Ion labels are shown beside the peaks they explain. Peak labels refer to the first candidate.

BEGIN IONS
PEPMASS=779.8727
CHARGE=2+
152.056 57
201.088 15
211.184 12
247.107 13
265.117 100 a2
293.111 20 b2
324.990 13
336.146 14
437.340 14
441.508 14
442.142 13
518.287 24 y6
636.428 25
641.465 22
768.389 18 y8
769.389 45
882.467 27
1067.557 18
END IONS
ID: EYAEGQLYSGVGASK
Probability correct: 60%

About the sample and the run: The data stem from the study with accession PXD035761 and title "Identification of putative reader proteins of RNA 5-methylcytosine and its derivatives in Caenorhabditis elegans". Species sampled: Caenorhabditis elegans. Whole-worm lysate pulldown with biotinylated modified RNA baits; TCEP reduction, iodoacetamide alkylation, Lys-C/trypsin digestion, C18 desalting; nano RP-LC (50 cm EASY-Spray C18, 4 h gradient) on Q Exactive, DDA top-15 HCD; MaxQuant, iBAQ. Recorded for this sample: material: whole worm lysate, RNA bait pulldown; time: gravid adult; medium: NGM plates with E. coli HB101. The peptides result from digestion with trypsin. Instrument of acquisition: Q Exactive. Fragments with a clear isotope pattern were recalculated as singly charged ions.